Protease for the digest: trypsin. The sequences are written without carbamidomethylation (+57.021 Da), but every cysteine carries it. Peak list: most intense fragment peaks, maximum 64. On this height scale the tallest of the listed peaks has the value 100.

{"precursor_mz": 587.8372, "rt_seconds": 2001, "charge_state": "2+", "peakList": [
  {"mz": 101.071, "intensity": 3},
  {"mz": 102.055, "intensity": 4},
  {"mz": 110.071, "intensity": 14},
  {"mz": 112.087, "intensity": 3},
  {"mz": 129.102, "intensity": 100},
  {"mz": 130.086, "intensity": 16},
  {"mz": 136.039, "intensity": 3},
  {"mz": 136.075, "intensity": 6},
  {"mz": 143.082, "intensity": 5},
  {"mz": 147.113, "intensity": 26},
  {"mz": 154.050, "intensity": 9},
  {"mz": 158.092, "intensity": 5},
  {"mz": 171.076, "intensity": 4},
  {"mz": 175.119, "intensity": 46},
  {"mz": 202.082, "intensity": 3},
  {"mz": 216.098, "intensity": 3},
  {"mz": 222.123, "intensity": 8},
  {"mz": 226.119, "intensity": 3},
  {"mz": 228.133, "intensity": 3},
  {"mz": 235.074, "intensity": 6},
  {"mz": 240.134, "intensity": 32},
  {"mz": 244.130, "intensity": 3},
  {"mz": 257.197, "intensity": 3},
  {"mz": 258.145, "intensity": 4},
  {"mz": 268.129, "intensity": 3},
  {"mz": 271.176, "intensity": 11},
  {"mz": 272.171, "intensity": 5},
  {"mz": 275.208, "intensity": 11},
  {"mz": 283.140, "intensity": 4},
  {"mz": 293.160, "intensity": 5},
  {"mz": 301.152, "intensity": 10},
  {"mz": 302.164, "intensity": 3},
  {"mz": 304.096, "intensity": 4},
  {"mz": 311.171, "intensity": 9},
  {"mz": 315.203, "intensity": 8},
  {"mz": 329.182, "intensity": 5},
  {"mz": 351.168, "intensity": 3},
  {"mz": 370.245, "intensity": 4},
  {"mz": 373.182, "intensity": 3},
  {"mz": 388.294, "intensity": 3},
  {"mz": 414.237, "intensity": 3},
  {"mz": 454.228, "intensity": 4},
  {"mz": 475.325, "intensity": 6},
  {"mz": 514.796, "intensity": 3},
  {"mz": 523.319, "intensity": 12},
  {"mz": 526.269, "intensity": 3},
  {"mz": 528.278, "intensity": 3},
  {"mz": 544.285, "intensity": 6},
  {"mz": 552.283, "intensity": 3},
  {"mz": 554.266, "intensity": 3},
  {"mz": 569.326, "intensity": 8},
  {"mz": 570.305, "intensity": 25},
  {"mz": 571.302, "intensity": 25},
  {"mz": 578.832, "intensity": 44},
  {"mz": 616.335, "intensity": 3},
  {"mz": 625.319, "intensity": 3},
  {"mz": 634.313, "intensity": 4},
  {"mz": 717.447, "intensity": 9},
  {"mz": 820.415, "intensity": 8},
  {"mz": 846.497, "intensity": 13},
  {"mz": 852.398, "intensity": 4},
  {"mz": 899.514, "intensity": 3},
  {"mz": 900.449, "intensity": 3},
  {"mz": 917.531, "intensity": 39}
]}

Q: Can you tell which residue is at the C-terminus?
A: Lysine [K].

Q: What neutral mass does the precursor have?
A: 1173.660 Da, where the mass equals 2 times (m/z − 1.00728).

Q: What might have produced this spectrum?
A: EKAEELSLKK
Chance of being right: 99%

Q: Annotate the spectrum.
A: y(1) +K at 147.113, y(2) +K at 275.208, y(3) +L at 388.294, y(4) +S at 475.325, y(6) +EL at 717.447, y(7) +E at 846.497, y(8) +A at 917.531, y(9)++ +K at 523.319, b(2) +EK at 258.145, b(3) +A at 329.182, y(1)-H2O at 129.102, y(1)-NH3 at 130.086, y(2)-H2O at 257.197, y(8)-H2O at 899.514, b(2)-H2O at 240.134, b(3)-H2O at 311.171, a(1) at 102.055, precursor-H2O++ at 578.832

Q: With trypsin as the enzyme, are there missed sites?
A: Missed after K2 and K9; count 2.

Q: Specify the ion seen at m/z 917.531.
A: m/z 917.531 is labelled y(8), which refers to the last 8 residues (AEELSLKK), charge 1+.